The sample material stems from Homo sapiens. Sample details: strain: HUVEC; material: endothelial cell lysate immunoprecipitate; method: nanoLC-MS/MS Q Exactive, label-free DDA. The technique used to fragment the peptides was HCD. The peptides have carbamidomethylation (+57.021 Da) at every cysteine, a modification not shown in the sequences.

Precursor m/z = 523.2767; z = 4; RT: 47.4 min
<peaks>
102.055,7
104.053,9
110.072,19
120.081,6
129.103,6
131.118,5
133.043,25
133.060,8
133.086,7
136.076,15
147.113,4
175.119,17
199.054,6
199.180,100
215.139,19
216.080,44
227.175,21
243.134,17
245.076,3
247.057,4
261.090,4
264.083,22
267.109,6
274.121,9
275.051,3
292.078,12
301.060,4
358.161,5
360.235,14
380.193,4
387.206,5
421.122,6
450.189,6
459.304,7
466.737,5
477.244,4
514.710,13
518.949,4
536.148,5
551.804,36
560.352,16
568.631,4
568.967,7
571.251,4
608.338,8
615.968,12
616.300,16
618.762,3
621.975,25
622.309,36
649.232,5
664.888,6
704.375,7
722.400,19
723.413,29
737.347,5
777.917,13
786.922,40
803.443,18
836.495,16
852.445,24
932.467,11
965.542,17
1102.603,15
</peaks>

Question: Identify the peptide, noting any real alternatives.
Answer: IICMEDLIHEIYTVGKR
Estimated confidence: very high
Alternative assignments: n/a

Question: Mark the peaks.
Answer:
| m/z | ion |
|---|---|
| 175.119 | y1 |
| 360.235 | y3 |
| 459.304 | y4 |
| 560.352 | y5 |
| 723.413 | y6 |
| 836.495 | y7 |
| 965.542 | y8 |
| 1102.603 | y9 |
| 551.804 | y9++ |
| 664.888 | y11++ |
| 722.400 | y12++ |
| 786.922 | y13++ |
| 852.445 | y14++ |
| 568.631 | y14+++ |
| 621.975 | y15+++ |
| 227.175 | b2 |
| 387.206 | b3 |
| 777.917 | y13-H2O++ |
| 199.180 | a2 |
| 215.139 | internal EI-CO |
| 243.134 | internal EI |
| 245.076 | internal ED |
| 261.090 | internal ME |
| 264.083 | internal CM-CO |
| 267.109 | internal HE |
| 274.121 | internal IC |
| 292.078 | internal CM |
| 358.161 | internal EDL |
| 380.193 | internal IHE |
| 421.122 | internal CME |
| 536.148 | internal CMED |
| 102.055 | imm. E |
| 104.053 | imm. M |
| 110.072 | imm. H |
| 133.043 | imm. C(cam) |
| 136.076 | imm. Y |
| 568.967 | y14+++ M+1 |
| 622.309 | y15+++ M+1 |

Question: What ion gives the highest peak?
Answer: m/z 199.180 represents a2, namely the first 2 residues (II), charge 1+, minus CO.